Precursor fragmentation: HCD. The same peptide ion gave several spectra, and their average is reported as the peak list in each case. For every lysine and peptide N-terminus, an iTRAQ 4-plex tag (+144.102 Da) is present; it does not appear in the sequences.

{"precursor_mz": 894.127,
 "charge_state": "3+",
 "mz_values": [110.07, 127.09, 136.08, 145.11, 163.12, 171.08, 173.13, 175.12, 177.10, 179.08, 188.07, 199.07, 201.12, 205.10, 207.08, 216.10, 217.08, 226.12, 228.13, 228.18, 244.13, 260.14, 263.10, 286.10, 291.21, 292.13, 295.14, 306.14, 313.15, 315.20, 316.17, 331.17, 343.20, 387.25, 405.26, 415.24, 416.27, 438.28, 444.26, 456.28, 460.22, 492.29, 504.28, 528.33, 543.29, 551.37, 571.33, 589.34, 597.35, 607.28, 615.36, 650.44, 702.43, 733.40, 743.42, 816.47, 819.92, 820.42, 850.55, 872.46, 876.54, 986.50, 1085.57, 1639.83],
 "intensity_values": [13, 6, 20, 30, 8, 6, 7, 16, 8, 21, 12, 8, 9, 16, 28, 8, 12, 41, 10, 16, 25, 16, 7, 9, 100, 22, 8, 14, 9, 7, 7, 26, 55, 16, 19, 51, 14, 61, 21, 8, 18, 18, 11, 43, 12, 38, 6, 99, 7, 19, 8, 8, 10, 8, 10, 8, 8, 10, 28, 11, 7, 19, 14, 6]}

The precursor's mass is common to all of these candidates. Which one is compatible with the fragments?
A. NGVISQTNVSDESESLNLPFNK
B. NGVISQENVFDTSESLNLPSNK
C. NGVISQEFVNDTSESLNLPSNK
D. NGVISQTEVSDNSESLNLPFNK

Pick B, NGVISQENVFDTSESLNLPSNK.

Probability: 99%
What each peak is:
145.11: tag ion
173.13: internal IS-28
199.07: internal DT-18
201.12: internal IS
216.10: internal SQ
217.08: internal DT
228.13: internal LN
263.10: internal FD
291.21: y1
316.17: b2
387.25: a3
405.26: y2
415.24: b3
492.29: y3
528.33: b4
571.33: y4-18
589.34: y4
597.35: b5-18
615.36: b5
702.43: y5
743.42: b6
816.47: y6
872.46: b7
986.50: b8
1085.57: b9